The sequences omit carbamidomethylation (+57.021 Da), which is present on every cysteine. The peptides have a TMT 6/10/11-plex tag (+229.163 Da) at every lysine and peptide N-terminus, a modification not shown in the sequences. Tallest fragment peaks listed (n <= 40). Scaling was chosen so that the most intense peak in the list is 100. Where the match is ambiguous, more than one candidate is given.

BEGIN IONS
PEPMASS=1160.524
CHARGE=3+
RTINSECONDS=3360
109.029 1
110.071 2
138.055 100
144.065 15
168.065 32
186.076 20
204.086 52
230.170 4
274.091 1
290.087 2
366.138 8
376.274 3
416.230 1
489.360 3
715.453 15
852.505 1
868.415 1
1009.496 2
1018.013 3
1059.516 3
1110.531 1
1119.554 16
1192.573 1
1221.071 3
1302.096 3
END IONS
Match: GEN[Glycan:HexNAc4Hex3Fuc1]FSCTASHPELK
Match confidence: highly likely
Other contenders: none found
Molecular formula: C138[13C]8H233N25[15N]2O67S; Monoisotopic mass: 3478.5585 Da; Backbone bonds with an ion: 5 of 13; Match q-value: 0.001
Peak assignments: 110.071 is immonium H; 138.055 is HexNAc fragment; 144.065 is HexNAc fragment; 168.065 is HexNAc-2H2O; 186.076 is HexNAc-H2O; 204.086 is HexNAc; 230.170 is tag ion; 366.138 is HexHexNAc; 376.274 is y1; 416.230 is b2; 489.360 is y2; 715.453 is y4; 852.505 is y5; 868.415 is Y3^3; 1018.013 is Y0^2; 1119.554 is Y1^2; 1192.573 is Y1+Fuc^2

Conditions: Sample: Felis catus. The study looks for serum protein biomarkers of feline primary cardiomyopathy with congestive heart failure. Serum from cats with cardiomyopathy and congestive heart failure, cats with asymptomatic cardiomyopathy and healthy cats was compared by TMT-based quantitative proteomics. Each run is a TMT sixplex pool of five samples plus a pooled internal standard. Recorded for this sample: material: serum. The digesting enzyme was trypsin. MS/MS acquired on Q Exactive.